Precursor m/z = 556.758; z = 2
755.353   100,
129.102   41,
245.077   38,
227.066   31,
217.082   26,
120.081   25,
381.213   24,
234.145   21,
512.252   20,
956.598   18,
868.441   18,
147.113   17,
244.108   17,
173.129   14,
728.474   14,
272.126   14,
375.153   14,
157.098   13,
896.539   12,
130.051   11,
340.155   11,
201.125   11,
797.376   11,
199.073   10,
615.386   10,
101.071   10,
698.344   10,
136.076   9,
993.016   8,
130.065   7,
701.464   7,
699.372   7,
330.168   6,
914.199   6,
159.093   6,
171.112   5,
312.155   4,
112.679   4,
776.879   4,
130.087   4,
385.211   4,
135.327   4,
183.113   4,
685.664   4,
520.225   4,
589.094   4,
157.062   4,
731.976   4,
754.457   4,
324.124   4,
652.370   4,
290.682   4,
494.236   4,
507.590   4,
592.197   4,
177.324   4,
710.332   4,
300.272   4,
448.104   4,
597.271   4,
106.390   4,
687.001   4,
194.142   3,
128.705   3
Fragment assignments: 147.11 [y1 +K], 234.15 [y2 +S], 381.21 [y3 +F], 512.25 [y4 +M], 755.35 [y6 +GW], 868.44 [y7 +I], 245.08 [b2 +[+42.0106]-DS], 129.10 [y1-18], 130.09 [y1-17], 227.07 [b2-18], 340.16 [b3-18], 130.05 [a1], 217.08 [a2], 330.17 [a3], 171.11 [int. IG], 173.13 [int. SI-28], 183.11 [int. SI-18], 201.13 [int. SI], 244.11 [int. GW], 120.08 [immonium F], 159.09 [immonium W]
Top hit: [+42.0106]-DSIGWMFSK
How sure: 99%
Modified residues: acetylation on the N-terminus
Molecular formula: C51H73N11O15S
Calculated mass: 1111.5008 Da
Protein's organism: Homo sapiens
Precursor neutral mass: 1111.501 Da

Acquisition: Source organism: Homo sapiens. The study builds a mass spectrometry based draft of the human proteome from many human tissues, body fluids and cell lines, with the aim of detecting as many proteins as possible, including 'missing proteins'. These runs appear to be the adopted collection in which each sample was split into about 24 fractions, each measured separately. Enzymatic digestion was performed using trypsin. Ion dissociation was performed by HCD.